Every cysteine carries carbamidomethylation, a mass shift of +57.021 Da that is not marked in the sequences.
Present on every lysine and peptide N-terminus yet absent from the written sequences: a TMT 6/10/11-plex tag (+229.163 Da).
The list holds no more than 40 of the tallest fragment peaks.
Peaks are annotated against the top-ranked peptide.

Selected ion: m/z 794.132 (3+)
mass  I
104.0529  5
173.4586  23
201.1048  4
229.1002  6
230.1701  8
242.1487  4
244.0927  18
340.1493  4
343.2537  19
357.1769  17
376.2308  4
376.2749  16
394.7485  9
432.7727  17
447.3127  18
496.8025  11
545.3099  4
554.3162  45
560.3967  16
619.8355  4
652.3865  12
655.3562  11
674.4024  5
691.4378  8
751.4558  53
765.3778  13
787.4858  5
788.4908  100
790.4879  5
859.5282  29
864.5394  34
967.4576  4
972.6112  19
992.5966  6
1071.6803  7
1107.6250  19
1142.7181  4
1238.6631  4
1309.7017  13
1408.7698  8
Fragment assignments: y1 at 376.2749, y2 at 447.3127, y3 at 560.3967, y4 at 691.4378, y5 at 788.4908, y5++ at 394.7485, y6 at 859.5282, y7 at 972.6112, y8 at 1071.6803, y9 at 1142.7181, b1 at 343.2537, b4 at 652.3865, b5 at 751.4558, b6 at 864.5394, b7 at 992.5966, b8 at 1107.6250, b9 at 1238.6631, b10 at 1309.7017, b11 at 1408.7698, int(PM-CO) at 201.1048, int(PM) at 229.1002, int(LQ) at 242.1487, int(QD) at 244.0927, int(LQD) at 357.1769, M immonium at 104.0529, cleaved tag at 230.1701
Proposed sequence: IPPDVLQDMAVIAPMLAK
Match probability: 0.99
Modified residues: only the fixed ones | Molecular formula: C103[13C]8H188N22[15N]2O28S2 | Monoisotopic mass: 2379.3675 Da | Explained intensity: 74% | Bond coverage: 15 of 17 | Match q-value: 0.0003 | From protein: Protein-tyrosine sulfotransferase 1 (TPST1, O60507) | Organism: Homo sapiens | Order taken from the database: P2-D4

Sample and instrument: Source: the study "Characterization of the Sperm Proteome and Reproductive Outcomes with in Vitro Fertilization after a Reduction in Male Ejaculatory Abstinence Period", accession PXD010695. Origin (species): Homo sapiens. Recorded for this sample: material: sperm from semen; clinical group: normal. The proteins had been digested by trypsin. Spectra were acquired by HCD fragmentation; the instrument was Orbitrap Fusion.